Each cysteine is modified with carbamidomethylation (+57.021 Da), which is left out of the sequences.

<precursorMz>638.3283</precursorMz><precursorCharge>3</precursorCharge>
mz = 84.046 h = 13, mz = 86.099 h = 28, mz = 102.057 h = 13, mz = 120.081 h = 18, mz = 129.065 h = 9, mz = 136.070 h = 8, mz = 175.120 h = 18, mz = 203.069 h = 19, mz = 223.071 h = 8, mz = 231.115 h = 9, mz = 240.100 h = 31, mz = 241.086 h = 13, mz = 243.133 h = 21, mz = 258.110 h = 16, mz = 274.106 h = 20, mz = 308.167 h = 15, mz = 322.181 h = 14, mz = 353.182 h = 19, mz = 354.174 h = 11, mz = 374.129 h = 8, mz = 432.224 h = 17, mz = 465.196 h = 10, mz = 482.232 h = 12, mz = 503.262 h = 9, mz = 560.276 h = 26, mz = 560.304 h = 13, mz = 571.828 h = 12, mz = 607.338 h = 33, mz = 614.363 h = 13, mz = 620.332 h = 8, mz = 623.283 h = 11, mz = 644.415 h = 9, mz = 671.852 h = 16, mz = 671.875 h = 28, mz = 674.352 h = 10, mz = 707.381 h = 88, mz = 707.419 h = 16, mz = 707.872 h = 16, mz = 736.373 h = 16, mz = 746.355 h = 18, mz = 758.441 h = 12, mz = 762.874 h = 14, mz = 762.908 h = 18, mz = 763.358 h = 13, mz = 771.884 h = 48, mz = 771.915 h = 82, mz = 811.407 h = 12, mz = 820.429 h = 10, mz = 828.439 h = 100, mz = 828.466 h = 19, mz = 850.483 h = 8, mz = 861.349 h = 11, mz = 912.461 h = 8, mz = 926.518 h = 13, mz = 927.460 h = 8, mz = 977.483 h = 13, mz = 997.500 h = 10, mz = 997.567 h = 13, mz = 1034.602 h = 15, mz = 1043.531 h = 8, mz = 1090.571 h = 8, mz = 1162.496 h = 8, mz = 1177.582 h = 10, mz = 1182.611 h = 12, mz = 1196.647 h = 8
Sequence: EQLEAEAQALRQELER [confident, 99%]
Molecular formula: C79H133N25O30 | Theoretical neutral mass: 1911.9650 Da | Mass error: -1.0 ppm | Explained intensity: 39% | Cleavages seen: 8 of 15 | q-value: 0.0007 | Protein's organism: Homo sapiens
Fragment assignments: 828.439 [y14++]; 707.381 [y12++]; 771.884 [y13++]; 607.338 [y10++]; 240.100 [b2-H2O]; 353.182 [b3-H2O]; 175.120 [y1]; 258.110 [b2]; 671.852 [y11++]; 241.086 [b2-NH3]; 926.518 [y7-NH3]; 84.046 [E-H2O immonium]; 482.232 [b4-H2O]; 571.828 [y9++]; 674.352 [y5]; 1196.647 [y10-NH3]; 620.332 [b11++]

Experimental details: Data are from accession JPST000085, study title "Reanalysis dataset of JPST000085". The sample was taken from Homo sapiens. iPSC (585A1) protein digest analysed without prefractionation on a 2-m monolithic silica C18 capillary column, TripleTOF 5600; searched with ProteinPilot, X!Tandem and Comet against UniProt/Swiss-Prot human, 1% FDR. Sample details: strain: 585A1 induced pluripotent stem cell line; material: cells. Digestion: trypsin. The mass spectrometer used for acquisition was TripleTOF 5600.